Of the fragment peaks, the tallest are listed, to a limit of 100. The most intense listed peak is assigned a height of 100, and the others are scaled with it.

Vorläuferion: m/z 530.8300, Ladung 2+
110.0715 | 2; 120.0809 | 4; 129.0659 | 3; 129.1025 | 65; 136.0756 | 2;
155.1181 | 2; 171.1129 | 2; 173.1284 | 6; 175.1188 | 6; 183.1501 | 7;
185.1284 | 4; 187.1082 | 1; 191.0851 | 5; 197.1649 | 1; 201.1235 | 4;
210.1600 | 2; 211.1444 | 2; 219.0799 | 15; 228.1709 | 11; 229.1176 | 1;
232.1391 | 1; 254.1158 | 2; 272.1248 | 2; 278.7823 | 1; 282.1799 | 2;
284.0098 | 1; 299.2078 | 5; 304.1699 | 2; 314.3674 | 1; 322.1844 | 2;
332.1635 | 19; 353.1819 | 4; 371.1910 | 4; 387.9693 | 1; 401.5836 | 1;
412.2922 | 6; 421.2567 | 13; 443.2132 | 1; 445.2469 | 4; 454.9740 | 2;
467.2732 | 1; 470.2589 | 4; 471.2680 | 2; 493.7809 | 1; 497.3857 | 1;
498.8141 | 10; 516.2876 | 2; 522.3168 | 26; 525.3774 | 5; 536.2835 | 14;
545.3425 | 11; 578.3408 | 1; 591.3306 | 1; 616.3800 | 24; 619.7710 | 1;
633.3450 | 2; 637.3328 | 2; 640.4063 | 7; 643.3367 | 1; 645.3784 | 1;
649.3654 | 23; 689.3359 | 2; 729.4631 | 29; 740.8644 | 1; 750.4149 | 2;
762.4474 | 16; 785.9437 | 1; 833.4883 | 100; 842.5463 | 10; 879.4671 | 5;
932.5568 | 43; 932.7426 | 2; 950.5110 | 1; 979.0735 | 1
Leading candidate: KVALLDVFR (very high)
Modified residues: none
Monoisotopic mass: 1059.6441 Da
Precursor mass error: +1.3 ppm
Share of listed intensity explained: 52%
From protein: DNA replication licensing factor MCM3 (MCM3, P25205)
Residues: 748-756
Taxon: Homo sapiens
Precursor neutral mass: 1059.645 Da
Residues whose order the peaks leave open: none
Marked peaks: 175.1188: y1, 322.1844: y2, 421.2567: y3, 536.2835: y4, 649.3654: y5, 762.4474: y6, 833.4883: y7, 932.5568: y8, 228.1709: b2, 299.2078: b3, 412.2922: b4, 525.3774: b5, 640.4063: b6, 210.1600: b2-18, 211.1444: b2-17, 282.1799: b3-17, 522.3168: precursor-17(2+), 171.1129: internal VA, 185.1284: internal AL, 201.1235: internal LD-28, 229.1176: internal LD, 120.0809: imm(F)

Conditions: Source organism: Homo sapiens. Ions fragmented via HCD.